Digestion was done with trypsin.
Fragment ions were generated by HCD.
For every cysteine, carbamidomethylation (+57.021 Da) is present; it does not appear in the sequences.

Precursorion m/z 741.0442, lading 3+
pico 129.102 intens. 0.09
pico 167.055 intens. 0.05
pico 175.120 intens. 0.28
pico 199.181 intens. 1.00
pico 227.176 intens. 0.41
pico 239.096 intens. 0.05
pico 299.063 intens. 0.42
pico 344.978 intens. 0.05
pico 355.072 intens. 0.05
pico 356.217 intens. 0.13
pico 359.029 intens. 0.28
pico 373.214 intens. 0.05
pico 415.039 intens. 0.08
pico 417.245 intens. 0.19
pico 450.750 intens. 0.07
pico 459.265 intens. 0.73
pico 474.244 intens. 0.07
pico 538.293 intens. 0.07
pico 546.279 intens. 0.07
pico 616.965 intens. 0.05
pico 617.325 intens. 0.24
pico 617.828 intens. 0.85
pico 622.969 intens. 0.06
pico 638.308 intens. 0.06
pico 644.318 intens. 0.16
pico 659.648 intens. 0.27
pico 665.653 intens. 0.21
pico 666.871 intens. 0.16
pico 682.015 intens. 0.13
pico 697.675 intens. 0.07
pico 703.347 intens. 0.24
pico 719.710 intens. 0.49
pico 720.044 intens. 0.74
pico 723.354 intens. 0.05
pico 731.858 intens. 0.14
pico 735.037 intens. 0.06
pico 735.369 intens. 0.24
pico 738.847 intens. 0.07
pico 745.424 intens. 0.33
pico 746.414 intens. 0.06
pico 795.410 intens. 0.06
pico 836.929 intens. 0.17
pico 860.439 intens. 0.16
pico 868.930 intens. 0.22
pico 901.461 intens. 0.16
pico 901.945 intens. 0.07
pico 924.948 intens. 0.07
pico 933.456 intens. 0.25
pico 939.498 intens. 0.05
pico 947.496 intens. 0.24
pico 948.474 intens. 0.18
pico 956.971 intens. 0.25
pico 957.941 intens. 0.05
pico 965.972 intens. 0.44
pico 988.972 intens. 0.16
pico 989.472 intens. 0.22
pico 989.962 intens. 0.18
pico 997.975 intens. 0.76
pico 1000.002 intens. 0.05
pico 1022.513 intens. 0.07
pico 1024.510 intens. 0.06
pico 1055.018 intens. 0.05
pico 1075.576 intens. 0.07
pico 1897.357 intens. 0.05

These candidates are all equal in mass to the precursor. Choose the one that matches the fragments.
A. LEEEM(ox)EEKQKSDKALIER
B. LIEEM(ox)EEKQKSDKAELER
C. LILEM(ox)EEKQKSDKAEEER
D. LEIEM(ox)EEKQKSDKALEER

B, which is LIEEM(ox)EEKQKSDKAELER.

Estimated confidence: 99%
Assigned peaks: 199.181 (a2), 997.975 (y16 2+), 720.044 (precursor-CH4SO 3+ M+1), 719.710 (precursor-CH4SO 3+), 965.972 (y16-CH4SO 2+), 227.176 (b2), 745.424 (y6), 175.120 (y1), 933.456 (y15 2+), 617.325 (y5), 703.347 (y17 3+), 735.369 (precursor-NH3 3+), 947.496 (y8), 989.472 (y16-NH3 2+), 868.930 (y14 2+), 665.653 (y16 3+), 417.245 (y3), 836.929 (y14-CH4SO 2+), 988.972 (y16-H2O 2+), 860.439 (y7), 356.217 (b3), 738.847 (b12 2+), 538.293 (y9 2+), 474.244 (y8 2+), 924.948 (y15-NH3 2+), 1075.576 (y9), 795.410 (y13 2+), 735.037 (precursor-H2O 3+), 373.214 (y6 2+)